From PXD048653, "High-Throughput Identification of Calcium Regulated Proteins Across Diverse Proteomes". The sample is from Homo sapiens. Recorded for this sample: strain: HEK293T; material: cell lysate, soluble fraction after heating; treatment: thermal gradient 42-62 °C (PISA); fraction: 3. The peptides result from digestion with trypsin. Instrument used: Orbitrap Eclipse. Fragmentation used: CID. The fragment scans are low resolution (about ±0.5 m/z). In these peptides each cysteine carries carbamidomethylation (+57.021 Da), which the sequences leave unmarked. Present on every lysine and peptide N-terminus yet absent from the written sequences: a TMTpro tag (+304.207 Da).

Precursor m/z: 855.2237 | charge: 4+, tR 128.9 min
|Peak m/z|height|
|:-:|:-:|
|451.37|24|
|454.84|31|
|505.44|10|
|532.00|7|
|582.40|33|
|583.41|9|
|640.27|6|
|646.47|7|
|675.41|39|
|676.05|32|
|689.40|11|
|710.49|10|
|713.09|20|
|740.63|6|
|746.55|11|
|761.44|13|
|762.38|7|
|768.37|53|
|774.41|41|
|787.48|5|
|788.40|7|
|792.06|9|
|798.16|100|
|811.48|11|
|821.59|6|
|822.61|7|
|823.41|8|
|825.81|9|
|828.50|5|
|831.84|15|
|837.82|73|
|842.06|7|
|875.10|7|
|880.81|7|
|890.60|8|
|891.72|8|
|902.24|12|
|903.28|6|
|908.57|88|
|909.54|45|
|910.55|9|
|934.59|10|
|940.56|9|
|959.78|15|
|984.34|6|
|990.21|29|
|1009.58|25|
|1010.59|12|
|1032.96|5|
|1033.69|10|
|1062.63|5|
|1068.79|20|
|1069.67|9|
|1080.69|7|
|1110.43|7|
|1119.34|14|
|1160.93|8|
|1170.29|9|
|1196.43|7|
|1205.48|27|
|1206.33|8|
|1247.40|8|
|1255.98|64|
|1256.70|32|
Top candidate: DLLN(deam)GVKPQDIDFATTATPTQMK - 95%
Mods: deamidation on N4; Theoretical neutral mass: 3416.8683 Da; Mass error: -0.8 ppm; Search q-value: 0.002; Species: Homo sapiens; Measured neutral mass: 3416.866 Da; Residues whose order the peaks leave open: D1-L3, G5-K7, P8-I11, F13-A14
Fragment matches:
451.37  y1
454.84  y5^2
505.44  y6^2 or a2
582.40  y2
583.41  y2 iso1
646.47  b3
675.41  b7^2
710.49  y3
761.44  b4
762.38  b4 iso1
811.48  y4
890.60  y5-H2O
902.24  b11^2
908.57  y5
909.54  y5 iso1
959.78  b12^2
1009.58  y6
1010.59  y6 iso1
1062.63  y7-H2O
1068.79  b14^2
1080.69  y7
1119.34  b15^2
1205.48  b17^2
1255.98  b18^2